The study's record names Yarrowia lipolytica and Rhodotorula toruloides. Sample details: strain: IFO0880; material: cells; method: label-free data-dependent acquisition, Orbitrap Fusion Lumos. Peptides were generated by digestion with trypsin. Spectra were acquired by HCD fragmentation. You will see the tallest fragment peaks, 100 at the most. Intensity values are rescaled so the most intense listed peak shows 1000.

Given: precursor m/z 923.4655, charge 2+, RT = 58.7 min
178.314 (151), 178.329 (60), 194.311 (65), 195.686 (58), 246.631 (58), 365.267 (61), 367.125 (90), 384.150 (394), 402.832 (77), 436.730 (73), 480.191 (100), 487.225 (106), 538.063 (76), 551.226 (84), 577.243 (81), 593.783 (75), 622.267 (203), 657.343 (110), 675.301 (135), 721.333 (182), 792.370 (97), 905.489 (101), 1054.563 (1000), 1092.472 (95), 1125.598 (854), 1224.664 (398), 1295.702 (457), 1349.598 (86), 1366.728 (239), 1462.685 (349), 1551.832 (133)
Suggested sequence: M[+15.9949]FGGAAAVAPAAQAGAELRA
Reliability: probable, 90%
Formula: C79H128N24O25S | Error: -2.1 ppm | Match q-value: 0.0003 | Residues the ladder does not order: M1-F2, G3-A5, P10-A20
Labelled peaks:
480.191,b5
551.226,b6
622.267,b7
721.333,b8
792.370,b9
1054.563,y11
1125.598,y12
1224.664,y13
1295.702,y14
1366.728,y15
1551.832,y18